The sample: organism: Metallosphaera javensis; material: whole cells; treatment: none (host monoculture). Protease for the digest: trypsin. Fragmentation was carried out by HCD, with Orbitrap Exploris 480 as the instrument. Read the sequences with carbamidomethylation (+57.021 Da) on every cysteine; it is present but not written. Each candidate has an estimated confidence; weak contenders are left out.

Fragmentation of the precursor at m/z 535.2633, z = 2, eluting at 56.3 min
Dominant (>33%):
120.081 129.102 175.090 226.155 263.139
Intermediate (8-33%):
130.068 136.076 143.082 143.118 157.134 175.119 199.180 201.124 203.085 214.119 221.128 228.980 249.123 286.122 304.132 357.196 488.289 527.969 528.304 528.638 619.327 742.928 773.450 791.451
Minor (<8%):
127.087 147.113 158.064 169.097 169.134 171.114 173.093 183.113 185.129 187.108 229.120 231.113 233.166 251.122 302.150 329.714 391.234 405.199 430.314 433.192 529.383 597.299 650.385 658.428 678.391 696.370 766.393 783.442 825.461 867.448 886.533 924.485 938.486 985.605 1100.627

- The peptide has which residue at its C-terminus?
  F, that is, phenylalanine.

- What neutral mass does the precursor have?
  Using (m/z − 1.00728) × 2, the mass is 1068.512 Da.

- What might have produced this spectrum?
    MATFMPKPF, probability 99%

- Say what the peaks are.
  263.139 -> y2, 120.081 -> F immonium, 175.090 -> a2, 203.085 -> b2, 488.289 -> y4, 357.196 -> int MPK, 619.327 -> y5, 286.122 -> b3-H2O, 304.132 -> b3, 391.234 -> y3, 867.448 -> y7, 938.486 -> y8, 766.393 -> y6, 433.192 -> b4-H2O

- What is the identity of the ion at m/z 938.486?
  At m/z 938.486 the ion is y8, which denotes the last 8 residues (ATFMPKPF), charge 1+.

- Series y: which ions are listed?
  y2, y3, y4, y5, y6, y7 and y8.

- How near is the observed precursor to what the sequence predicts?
  The calculated m/z equals 535.2641; accordingly, the error equals -1.5 ppm.

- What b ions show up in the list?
  b2 and b3.